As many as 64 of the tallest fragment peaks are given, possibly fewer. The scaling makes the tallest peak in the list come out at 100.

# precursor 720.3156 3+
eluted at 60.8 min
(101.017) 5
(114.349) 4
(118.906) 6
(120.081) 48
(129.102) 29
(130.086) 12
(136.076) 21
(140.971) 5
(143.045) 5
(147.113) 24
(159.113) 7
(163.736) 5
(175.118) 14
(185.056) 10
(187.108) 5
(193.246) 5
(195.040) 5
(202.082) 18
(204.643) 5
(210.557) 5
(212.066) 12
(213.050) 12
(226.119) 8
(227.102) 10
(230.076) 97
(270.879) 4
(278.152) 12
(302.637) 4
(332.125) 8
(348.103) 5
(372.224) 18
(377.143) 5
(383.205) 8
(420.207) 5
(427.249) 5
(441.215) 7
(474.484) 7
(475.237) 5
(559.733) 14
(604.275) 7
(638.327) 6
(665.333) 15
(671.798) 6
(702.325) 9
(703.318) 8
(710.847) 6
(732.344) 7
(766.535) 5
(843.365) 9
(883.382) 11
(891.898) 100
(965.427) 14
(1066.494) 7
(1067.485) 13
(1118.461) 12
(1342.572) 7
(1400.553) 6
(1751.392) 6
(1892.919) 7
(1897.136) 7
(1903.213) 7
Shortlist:
1. DNFPERPGQPEC[Carbamidomethyl]QYYMK	0.99
Modifications: carbamidomethylation on C12
Monoisotopic mass: 2157.9248 Da
Mass error: +0.1 ppm
Neutral mass: 2157.925 Da
Peak annotations:
- 120.081: imm F
- 129.102: y1-H2O
- 130.086: y1-NH3
- 136.076: imm Y
- 147.113: y1
- 202.082: a2
- 212.066: b2-H2O
- 213.050: b2-NH3
- 226.119: internal QP
- 227.102: internal PE
- 230.076: b2
- 278.152: y2
- 377.143: b3
- 383.205: internal PER
- 441.215: y3
- 559.733: y8++
- 604.275: y4
- 665.333: internal PERPGQ
- 732.344: y5
- 843.365: y13++
- 883.382: y14-NH3++
- 891.898: y14++
- 965.427: y15++
- 1118.461: y8

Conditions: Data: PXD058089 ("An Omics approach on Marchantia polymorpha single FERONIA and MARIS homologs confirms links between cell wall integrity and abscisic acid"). The sample is from Marchantia polymorpha. Experimental condition: run type: fraction series; material: thallus with rhizoids; pooled conditions: Tak-1, Tak-2, Mpfer-1, Mpmri-1; extract: strong cation exchange fractionation; fraction: SCX fraction 7. The peptides come from proteins digested with trypsin. Run on Q Exactive Plus, fragmented with HCD.